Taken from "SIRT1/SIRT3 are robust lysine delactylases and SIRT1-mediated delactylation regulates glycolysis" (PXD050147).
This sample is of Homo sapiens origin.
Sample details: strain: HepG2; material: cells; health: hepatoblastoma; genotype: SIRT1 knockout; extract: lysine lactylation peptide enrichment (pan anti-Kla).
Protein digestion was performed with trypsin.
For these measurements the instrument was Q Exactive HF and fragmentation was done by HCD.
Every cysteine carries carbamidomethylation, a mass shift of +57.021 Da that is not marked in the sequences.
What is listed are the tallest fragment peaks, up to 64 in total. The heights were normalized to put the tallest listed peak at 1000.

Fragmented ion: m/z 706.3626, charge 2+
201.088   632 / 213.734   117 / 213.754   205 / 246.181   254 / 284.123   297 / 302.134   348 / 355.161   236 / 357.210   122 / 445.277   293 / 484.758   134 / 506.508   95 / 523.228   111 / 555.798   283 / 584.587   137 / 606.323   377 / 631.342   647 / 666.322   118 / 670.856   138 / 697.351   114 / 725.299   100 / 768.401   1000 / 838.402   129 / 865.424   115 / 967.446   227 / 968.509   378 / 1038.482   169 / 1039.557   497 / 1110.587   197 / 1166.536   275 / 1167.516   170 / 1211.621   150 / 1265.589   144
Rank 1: AETAAK[+72.0211]HGEAQVK
ID confidence: 75%
Observed mass: 1410.711 Da
Annotation:
201.088 b2
246.181 y2
284.123 b3-H2O
302.134 b3
355.161 b4-H2O
357.210 y3-NH3
445.277 y4
484.758 y8++
555.798 y10++
606.323 y11++
631.342 y6
670.856 y12++
697.351 precursor-H2O++
768.401 y7
838.402 b8
967.446 b9
968.509 y8
1038.482 b10
1039.557 y9
1110.587 y10
1166.536 b11
1211.621 y11
1265.589 b12